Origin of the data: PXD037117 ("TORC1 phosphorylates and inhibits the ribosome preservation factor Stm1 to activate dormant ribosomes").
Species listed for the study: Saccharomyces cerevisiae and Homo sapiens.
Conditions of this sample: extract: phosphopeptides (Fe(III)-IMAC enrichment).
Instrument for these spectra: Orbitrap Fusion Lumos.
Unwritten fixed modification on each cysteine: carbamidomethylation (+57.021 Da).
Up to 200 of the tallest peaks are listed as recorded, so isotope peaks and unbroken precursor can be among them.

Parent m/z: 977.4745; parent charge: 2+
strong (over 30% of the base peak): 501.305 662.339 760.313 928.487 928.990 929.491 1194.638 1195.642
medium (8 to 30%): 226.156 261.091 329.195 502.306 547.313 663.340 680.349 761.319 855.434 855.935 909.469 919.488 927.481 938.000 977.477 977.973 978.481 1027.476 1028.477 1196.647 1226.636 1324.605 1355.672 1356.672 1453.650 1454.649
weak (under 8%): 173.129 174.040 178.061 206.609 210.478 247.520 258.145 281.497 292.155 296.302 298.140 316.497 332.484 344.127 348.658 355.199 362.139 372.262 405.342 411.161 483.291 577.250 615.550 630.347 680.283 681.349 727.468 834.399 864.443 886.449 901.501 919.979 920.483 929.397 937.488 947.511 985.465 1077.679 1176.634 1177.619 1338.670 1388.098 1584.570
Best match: unknown
Observed mass: 1952.934 Da